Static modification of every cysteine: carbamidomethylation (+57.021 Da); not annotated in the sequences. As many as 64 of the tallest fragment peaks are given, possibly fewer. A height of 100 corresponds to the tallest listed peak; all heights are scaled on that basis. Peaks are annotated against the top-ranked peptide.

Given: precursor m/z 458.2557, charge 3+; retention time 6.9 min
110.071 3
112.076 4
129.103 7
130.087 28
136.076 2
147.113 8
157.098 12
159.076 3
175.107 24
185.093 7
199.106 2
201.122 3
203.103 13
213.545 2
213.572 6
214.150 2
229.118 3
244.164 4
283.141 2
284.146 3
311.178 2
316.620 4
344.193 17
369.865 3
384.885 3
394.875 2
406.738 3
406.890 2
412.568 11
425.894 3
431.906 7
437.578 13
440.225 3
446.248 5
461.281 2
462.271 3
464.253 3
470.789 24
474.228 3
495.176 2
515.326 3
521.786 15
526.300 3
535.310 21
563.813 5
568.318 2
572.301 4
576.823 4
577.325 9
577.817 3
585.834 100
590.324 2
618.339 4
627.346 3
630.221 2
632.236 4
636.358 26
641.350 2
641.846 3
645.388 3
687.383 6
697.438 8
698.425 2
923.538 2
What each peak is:
* 147.113 = y1
* 244.164 = y2
* 697.438 = y6
* 470.789 = y8^2+
* 535.310 = y9^2+
* 585.834 = y10^2+
* 636.358 = y11^2+
* 203.103 = b2
* 129.103 = y1-H2O
* 130.087 = y1-NH3
* 923.538 = y8-NH3
* 462.271 = y8-NH3^2+
* 526.300 = y9-H2O^2+
* 576.823 = y10-H2O^2+
* 577.325 = y10-NH3^2+
* 627.346 = y11-H2O^2+
* 185.093 = b2-H2O
* 175.107 = a2
* 199.106 = int. PT
* 201.122 = int. TV
* 474.228 = int. TESR
Potential peptides:
  TTTESRPTVRPK | very high, 99%
PTMs: none
Chemical formula: C57H101N19O20
Intensity explained: 62%
Bond coverage: 7 of 11
Protein's organism: Danio rerio
Measured neutral mass: 1371.745 Da
Termini: one end was not made by the enzyme
Stretches of unproven order: S5-R6, P7-R10

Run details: Source organism: Danio rerio. Recorded for this sample: material: gastrointestinal tract. Cleavage enzyme: trypsin. Peptides were fragmented with HCD and the spectra were recorded on Q Exactive HF.